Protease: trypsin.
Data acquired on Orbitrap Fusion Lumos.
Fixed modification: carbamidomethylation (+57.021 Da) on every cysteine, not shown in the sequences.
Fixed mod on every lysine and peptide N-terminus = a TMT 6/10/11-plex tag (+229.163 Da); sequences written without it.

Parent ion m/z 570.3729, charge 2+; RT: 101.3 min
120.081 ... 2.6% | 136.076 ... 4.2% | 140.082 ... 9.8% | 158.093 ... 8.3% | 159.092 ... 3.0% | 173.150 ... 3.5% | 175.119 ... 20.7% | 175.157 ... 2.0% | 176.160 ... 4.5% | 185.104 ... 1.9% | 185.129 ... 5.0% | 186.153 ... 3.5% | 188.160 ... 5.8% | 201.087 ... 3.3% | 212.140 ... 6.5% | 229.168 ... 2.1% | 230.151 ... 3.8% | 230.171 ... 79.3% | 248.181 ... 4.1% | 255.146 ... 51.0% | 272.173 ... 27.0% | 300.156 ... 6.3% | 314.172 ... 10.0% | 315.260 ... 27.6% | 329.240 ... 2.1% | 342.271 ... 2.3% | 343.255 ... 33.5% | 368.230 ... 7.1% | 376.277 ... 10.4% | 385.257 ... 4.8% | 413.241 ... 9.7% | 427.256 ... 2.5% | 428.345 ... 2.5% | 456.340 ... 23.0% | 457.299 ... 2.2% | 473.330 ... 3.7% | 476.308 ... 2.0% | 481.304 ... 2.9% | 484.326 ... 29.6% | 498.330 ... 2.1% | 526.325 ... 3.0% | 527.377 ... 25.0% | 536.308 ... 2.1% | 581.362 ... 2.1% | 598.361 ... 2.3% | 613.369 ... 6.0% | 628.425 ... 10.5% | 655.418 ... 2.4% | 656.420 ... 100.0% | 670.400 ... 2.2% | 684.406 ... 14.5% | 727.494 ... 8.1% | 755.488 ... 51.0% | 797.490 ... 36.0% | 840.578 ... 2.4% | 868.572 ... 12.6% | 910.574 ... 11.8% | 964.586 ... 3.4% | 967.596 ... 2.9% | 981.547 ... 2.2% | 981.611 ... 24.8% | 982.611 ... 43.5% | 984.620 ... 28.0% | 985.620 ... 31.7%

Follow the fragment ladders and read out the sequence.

Given a precursor m/z of 570.3729 and a charge of 2+, the neutral mass equals 1138.731 Da.

y series, C-terminal residue first, counted from water plus a proton (19.018):
y1 175.119: +156.101 = R
y2 272.173: +97.054 = P
y3 385.257: +113.084 = L/I
y4 484.326: +99.069 = V
y5 613.369: +129.043 = E
y6 684.406: +71.037 = A
y7 797.490: +113.084 = L/I
Mass difference, last y ion to MH+: 342.25 = L/I with the terminal +229.16

b ladder, starting at 1.007 for a proton, read from the N-terminus:
b1 343.255: +342.248 = L/I with the terminal +229.16
b2 456.340: +113.085 = L/I
b3 527.377: +71.037 = A
b4 656.420: +129.043 = E
b5 755.488: +99.068 = V
b6 868.572: +113.084 = L/I
Subtracting water and the last b ion from MH+: 253.16 = a gap, perhaps P + R

The peptide comes out as ILAEVLPR, calculated mass 1138.728 Da. The mass differences alone cannot distinguish L from I.

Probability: 99%
Interpreted peaks: 656.420 -> b4; 230.171 -> whole tag; 755.488 -> b5; 255.146 -> y2-NH3; 797.490 -> y7; 343.255 -> b1; 484.326 -> y4; 315.260 -> a1; 272.173 -> y2; 527.377 -> b3; 456.340 -> b2; 175.119 -> y1; 684.406 -> y6; 868.572 -> b6; 628.425 -> a4; 314.172 -> int(LAE); 413.241 -> int(LAEV); 158.093 -> y1-NH3; 727.494 -> a5; 368.230 -> y3-NH3; 300.156 -> int(AEV); 613.369 -> y5; 185.129 -> int(LA); 385.257 -> y3; 201.087 -> int(AE); 428.345 -> a2; 840.578 -> a6